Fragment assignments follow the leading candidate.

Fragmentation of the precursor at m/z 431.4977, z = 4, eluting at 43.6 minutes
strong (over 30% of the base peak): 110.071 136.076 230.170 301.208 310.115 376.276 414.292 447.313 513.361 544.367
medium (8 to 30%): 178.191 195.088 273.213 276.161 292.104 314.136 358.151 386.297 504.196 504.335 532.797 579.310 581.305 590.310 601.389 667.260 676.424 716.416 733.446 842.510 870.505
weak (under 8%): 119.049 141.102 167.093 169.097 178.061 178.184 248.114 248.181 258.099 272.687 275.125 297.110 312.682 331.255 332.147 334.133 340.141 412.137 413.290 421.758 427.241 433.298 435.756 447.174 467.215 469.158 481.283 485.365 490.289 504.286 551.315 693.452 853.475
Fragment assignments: 376.276 y1 | 447.313 y2 | 544.367 y3 | 272.687 y3++ | 716.416 y5 | 853.475 y6 | 427.241 y6++ | 301.208 b1 | 414.292 b2 | 513.361 b3 | 676.424 b4 | 733.446 b5 | 870.505 b6 | 435.756 b6++ | 504.286 b7++ | 532.797 b8++ | 590.310 b9++ | 581.305 b9-H2O++ | 273.213 a1 | 386.297 a2 | 485.365 a3 | 842.510 a6 | 141.102 PA-CO internal | 167.093 GH-CO internal | 169.097 PA internal | 195.088 GH internal | 275.125 HH internal | 310.115 HGD internal | 332.147 GHH internal | 358.151 YGH internal | 447.174 HHGD internal | 110.071 imm. H | 136.076 imm. Y | 230.170 tag ion
Peptide matches:
  [TMT6plex]-ALVYGHHGDPAK[TMT6plex] | 0.99
Chemical formula: C73[13C]8H125N19[15N]2O20; Species: Homo sapiens; Measured neutral mass: 1721.962 Da

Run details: The material is from Homo sapiens. The digest was prepared with trypsin. The instrument in this experiment was Q Exactive; ions were fragmented by HCD.